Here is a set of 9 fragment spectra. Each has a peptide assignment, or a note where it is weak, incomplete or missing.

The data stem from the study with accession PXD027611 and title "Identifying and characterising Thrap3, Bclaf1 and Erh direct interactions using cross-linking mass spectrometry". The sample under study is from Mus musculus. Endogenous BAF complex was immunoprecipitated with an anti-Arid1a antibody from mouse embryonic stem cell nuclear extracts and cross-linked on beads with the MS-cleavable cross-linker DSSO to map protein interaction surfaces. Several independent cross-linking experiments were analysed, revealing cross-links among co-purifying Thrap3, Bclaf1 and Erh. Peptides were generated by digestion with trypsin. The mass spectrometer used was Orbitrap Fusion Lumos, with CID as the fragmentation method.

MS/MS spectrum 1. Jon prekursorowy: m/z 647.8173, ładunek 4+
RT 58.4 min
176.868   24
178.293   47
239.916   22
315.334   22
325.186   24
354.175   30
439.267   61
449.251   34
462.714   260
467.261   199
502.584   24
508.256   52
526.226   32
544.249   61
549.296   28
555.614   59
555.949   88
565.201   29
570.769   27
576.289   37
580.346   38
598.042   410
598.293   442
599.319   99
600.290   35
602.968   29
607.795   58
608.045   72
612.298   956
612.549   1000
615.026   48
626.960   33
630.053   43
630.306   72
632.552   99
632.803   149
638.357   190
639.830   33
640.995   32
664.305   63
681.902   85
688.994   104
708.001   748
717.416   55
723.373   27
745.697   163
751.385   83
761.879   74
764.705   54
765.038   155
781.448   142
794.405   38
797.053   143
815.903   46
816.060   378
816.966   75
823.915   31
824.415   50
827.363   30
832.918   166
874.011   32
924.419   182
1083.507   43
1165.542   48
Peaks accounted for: 664.305 y6, 827.363 y7 +Y, 924.419 y8 +P, 462.714 y8++, 544.249 y9++ +Y, 626.960 y16+++, 688.994 y18+++ +SV, 708.001 y19+++ +G, 745.697 y20+++ +L, 764.705 y21+++ +G, 797.053 y22+++ +P, 598.042 y22++++, 816.060 y23+++ +G, 612.298 y23++++, 630.053 y24++++ +A, 354.175 b5, 467.261 b6 +L, 751.385 b16++, 832.918 b17++ +Y, 555.614 b17+++, 449.251 b6-H2O, 823.915 b17-H2O++, 439.267 a6, 325.186 int. GPGL, 555.949 b17+++ isotope, 598.293 y22++++ isotope, 612.549 y23++++ isotope, 630.306 y24++++ isotope, 824.415 b17-H2O++ isotope
Suggested sequence: AAGPGLGSVAMGPR[+14.0157]QHYPYGGPYDR
Certainty: very low
Other candidates: nothing close
Precursor neutral mass: 2587.240 Da

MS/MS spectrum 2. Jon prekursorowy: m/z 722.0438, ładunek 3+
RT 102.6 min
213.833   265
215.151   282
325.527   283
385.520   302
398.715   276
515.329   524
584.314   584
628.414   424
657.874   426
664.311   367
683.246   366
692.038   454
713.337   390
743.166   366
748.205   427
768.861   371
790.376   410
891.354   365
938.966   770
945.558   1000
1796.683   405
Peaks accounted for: 515.329 y4, 628.414 y5 +I, 657.874 y11++, 664.311 b6
Suggested sequence: VGSFSWWTTDQQLIQVIR
Certainty: low
Other candidates: nothing close
Precursor neutral mass: 2163.110 Da

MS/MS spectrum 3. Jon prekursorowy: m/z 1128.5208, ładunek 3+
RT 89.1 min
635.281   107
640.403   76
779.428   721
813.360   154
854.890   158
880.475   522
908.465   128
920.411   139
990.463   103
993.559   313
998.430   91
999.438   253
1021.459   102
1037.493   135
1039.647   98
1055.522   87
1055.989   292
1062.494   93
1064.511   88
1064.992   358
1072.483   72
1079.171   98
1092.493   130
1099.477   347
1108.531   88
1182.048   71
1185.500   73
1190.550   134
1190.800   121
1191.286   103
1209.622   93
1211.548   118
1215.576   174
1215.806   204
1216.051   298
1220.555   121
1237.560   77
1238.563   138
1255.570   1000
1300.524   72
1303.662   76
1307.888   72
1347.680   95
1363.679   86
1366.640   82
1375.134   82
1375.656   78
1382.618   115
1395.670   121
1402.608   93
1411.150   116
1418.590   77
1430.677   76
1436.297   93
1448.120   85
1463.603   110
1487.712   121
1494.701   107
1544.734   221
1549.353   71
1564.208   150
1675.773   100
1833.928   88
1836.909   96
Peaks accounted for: 635.281 y6, 1021.459 y10, 1092.493 y11 +A, 1220.555 y12 +Q, 1487.712 y15 +GPI, 1544.734 y16 +G, 1675.773 y17 +M, 1255.570 b13, 1237.560 b13-H2O
Suggested sequence: VSAPPGSSAQQNMPPQMMGGPIQASAEVAQQGTM
Certainty: high
Other candidates: nothing close
Matched intensity: 20%
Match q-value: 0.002
Protein: AT-rich interactive domain-containing protein 1A (Arid1a, A2BH40)
Taxon: Mus musculus
Precursor neutral mass: 3382.541 Da

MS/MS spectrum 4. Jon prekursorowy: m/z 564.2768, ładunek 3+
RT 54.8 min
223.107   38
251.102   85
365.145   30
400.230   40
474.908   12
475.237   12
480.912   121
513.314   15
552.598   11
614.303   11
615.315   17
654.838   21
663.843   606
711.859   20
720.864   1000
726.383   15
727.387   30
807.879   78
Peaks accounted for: 615.315 y10++, 663.843 y11++ +P, 720.864 y12++ +N, 480.912 y12+++, 251.102 b2 +SY, 365.145 b3 +N, 654.838 y11-H2O++, 711.859 y12-H2O++, 223.107 a2
Suggested sequence: SYNPTFEDHQALLR
Certainty: low
Other candidates: nothing close
Precursor neutral mass: 1689.809 Da

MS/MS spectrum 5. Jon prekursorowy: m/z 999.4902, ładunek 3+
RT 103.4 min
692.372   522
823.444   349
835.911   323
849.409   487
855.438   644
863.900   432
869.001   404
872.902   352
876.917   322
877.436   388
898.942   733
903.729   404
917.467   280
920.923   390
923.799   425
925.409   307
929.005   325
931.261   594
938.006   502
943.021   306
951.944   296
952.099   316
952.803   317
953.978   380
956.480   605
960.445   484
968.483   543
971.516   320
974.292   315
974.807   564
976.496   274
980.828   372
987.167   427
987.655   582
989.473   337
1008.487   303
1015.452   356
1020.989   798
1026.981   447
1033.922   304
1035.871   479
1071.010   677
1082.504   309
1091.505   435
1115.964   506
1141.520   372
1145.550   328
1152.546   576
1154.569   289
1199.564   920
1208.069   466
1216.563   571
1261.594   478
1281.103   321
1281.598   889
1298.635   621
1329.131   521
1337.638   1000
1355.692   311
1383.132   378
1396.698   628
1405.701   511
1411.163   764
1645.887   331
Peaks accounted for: 692.372 y5, 855.438 y6 +Y, 956.480 y7 +T, 1199.564 y9 +NE, 1298.635 y10 +V, 876.917 y14++, 1091.505 y19++, 849.409 b16++, 898.942 b17++ +V, 1071.010 b20++ +NET, 1152.546 b21++ +Y, 1216.563 b22++ +Q, 1281.103 b23++ +E, 1337.638 b24++ +L, 1411.163 b25++ +F, 1281.598 y10-NH3, 1082.504 y19-H2O++, 1208.069 b22-NH3++, 1329.131 b24-NH3++
Suggested sequence: HFPSVVFAGVDSPEDIVNETYQELFR via the M+1 peak
Certainty: high
Other candidates: nothing close
Matched intensity: 39%
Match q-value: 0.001
Protein: Protein TASOR 2 (Tasor2, Q5DTT3)
Taxon: Mus musculus
Precursor neutral mass: 2995.449 Da (M+1 peak)

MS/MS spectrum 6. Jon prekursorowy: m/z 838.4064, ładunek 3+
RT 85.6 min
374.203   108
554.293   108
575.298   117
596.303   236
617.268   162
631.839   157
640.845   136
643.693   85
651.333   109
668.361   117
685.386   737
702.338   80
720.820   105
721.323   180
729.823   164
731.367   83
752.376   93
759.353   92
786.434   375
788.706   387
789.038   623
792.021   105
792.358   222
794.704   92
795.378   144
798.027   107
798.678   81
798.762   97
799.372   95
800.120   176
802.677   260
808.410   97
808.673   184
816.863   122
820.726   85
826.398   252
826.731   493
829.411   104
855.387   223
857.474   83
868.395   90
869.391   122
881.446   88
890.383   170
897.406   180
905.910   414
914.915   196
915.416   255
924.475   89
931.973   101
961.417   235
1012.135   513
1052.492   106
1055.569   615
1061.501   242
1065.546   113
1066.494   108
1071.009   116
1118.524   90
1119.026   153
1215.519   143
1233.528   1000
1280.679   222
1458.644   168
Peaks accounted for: 374.203 y3 +NQL, 685.386 y6 +PTL, 786.434 y7 +T, 857.474 y8 +A, 1055.569 y10 +PT, 1280.679 y12 +PQ, 890.383 b11, 961.417 b12 +A, 1233.528 b16, 1458.644 b18 +PQ, 668.361 y6-NH3, 1215.519 b16-H2O, 554.293 int. PTLNQ, 596.303 int. PQPTAT
Suggested sequence: FGAMGGGGPSAAGGGTPQPTATPTLNQL
Certainty: high
Other candidates: nothing close
Matched intensity: 34%
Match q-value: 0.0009
Protein: AT-rich interactive domain-containing protein 1A (Arid1a, A2BH40)
Taxon: Mus musculus
Precursor neutral mass: 2512.197 Da

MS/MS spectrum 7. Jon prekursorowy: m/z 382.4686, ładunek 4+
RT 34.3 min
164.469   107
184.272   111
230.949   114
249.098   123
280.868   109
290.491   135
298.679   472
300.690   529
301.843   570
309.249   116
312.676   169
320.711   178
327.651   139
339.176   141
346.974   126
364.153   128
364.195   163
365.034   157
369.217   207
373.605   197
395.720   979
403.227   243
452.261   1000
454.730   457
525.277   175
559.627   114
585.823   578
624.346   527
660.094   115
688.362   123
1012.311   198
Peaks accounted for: 339.176 y5++, 395.720 y6++ +I, 452.261 y7++ +L, 301.843 y7+++, 585.823 y10++ +E[-18.0106]GV, 525.277 b5, 624.346 b6 +V, 312.676 b6++, 369.217 b7++ +L
Suggested sequence: RTVE[-18.0106]GVLIVHEHR
Certainty: very low
Other candidates: RT[-18.0106]VEGVLIVHEHR (very low)
Precursor neutral mass: 1525.845 Da

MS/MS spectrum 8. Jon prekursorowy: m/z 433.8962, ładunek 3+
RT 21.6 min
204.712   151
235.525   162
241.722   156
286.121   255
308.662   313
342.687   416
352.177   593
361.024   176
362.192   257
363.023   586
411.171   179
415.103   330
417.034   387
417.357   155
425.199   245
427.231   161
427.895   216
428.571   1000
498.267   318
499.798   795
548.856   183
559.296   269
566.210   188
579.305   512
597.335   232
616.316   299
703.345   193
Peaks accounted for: 559.296 y5, 616.316 y6 +G, 308.662 y6++, 703.345 y7 +S, 352.177 y7++, 579.305 y13++, 427.231 b6, 498.267 b7 +A, 597.335 b8 +V, 427.895 parent-H2O+++
Suggested sequence: AAAAAAAVSGGAQQR
Certainty: high
Other candidates: nothing close
Matched intensity: 36%
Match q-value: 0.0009
Protein: AT-rich interactive domain-containing protein 1A (Arid1a, A2BH40)
Taxon: Mus musculus
Precursor neutral mass: 1298.667 Da

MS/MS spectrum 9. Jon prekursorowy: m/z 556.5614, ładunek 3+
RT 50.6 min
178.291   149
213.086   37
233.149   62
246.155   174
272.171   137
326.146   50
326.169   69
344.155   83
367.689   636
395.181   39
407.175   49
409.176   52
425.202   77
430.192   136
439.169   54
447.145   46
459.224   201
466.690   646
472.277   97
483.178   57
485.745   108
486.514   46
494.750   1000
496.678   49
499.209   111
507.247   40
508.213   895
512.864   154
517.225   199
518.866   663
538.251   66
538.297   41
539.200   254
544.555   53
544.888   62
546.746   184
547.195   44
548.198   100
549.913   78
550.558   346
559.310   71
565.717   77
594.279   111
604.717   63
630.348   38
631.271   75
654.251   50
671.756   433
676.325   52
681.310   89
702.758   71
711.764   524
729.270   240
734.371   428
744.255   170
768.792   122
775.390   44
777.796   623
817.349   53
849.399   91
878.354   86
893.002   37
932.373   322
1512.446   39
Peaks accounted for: 246.155 y2 +AR, 676.325 y6, 775.390 y7 +V, 565.717 y10++ +SD[+37.9469]D, 671.756 y12++ +PD, 729.270 y13++ +D, 486.514 y13+++, 777.796 y14++ +P, 518.866 y14+++, 326.169 b3 +IPD, 538.251 b5 +PD, 344.155 y3-NH3, 768.792 y14-H2O++, 550.558 parent-H2O+++
Suggested sequence: IPDPDSDDVSEVDAR plus a calcium ion in place of two protons (+37.947 Da), site not determined
Certainty: high
Other candidates: nothing close
Protein: SWI/SNF-related matrix-associated actin-dependent regulator of chromatin subfamily A member 4 (Smarca4, Q3TKT4)
Taxon: Mus musculus
Precursor neutral mass: 1666.662 Da